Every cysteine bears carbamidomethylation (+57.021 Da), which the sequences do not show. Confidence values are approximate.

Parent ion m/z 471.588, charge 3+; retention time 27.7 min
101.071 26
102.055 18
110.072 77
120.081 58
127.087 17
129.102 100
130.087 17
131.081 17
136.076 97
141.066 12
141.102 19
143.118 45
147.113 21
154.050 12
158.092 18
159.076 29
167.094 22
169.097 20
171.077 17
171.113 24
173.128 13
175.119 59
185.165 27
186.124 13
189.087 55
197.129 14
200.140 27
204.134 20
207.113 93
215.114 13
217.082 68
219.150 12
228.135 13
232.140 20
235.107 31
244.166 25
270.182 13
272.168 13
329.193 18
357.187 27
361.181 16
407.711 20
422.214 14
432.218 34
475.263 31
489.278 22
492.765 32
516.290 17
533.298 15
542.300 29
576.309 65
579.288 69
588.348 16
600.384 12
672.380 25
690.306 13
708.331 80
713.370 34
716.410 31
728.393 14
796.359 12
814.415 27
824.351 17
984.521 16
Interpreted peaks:
- 175.119: y1+
- 489.278: y5+
- 576.309: y6+
- 713.370: y7+
- 357.187: y7++
- 814.415: y8+
- 407.711: y8++
- 984.521: y10+
- 492.765: y10++
- 542.300: y11++
- 217.082: b2+
- 158.092: y1-NH3+
- 533.298: y11-H2O++
- 189.087: a2+
- 228.135: internal GAV
- 270.182: internal IVG
- 102.055: imm(E)
- 110.072: imm(H)
Possible identities: {"SEIVGLTHSGAVSR": "almost certain"}
Mods: none | Explained intensity: 32% | Cleavages seen: 8 of 13 | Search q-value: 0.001 | Protein's organism: Equus caballus | Measured neutral mass: 1411.742 Da

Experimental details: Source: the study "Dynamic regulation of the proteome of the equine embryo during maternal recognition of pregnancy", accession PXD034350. Species sampled: Equus caballus. The sample: material: embryo (conceptus). Proteins were subjected to digestion with trypsin. Mass spectrometer: Q Exactive HF. Fragmentation method: HCD.